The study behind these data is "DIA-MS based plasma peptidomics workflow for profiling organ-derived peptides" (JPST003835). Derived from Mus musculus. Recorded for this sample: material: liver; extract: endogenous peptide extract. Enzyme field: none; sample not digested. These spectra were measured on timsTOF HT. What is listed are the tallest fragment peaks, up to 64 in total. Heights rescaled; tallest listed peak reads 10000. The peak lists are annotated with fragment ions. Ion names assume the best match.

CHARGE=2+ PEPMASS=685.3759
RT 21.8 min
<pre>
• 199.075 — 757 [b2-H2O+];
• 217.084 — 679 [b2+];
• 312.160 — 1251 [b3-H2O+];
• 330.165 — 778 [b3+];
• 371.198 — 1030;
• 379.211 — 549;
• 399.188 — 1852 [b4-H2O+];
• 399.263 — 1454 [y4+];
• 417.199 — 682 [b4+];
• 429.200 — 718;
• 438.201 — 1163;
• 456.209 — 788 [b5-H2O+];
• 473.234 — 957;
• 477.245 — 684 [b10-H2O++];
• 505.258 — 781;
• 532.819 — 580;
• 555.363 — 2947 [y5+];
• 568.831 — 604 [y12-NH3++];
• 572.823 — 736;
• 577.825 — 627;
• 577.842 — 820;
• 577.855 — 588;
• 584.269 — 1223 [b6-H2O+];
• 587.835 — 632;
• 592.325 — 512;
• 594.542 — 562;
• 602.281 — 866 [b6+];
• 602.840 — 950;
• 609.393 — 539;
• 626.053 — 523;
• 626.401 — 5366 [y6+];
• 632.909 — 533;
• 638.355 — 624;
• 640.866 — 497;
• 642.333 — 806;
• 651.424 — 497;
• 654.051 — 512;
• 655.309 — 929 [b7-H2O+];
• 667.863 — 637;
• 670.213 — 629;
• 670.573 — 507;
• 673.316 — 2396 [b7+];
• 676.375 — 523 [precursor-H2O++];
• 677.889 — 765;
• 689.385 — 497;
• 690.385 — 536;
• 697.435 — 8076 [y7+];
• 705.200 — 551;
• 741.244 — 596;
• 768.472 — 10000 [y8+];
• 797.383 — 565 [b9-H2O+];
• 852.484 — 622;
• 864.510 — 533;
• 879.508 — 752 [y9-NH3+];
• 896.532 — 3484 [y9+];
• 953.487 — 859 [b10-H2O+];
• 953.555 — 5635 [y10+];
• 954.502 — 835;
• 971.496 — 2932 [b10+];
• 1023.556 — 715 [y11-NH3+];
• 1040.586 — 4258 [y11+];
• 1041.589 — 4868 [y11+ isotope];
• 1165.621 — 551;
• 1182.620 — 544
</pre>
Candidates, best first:
1) ESLSGQAAARPLVA 99%
PTMs: none | Elemental formula: C58H100N18O20 | Monoisotopic mass: 1368.7361 Da | Error: +0.8 ppm | Explained intensity: 74% | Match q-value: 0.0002 | Protein: Cytochrome b-c1 complex subunit Rieske, mitochondrial (Uqcrfs1, Q9CR68) | Taxon: Mus musculus | Neutral mass: 1368.737 Da | Order not fixed by the main ion series: E1-S2, P11-A14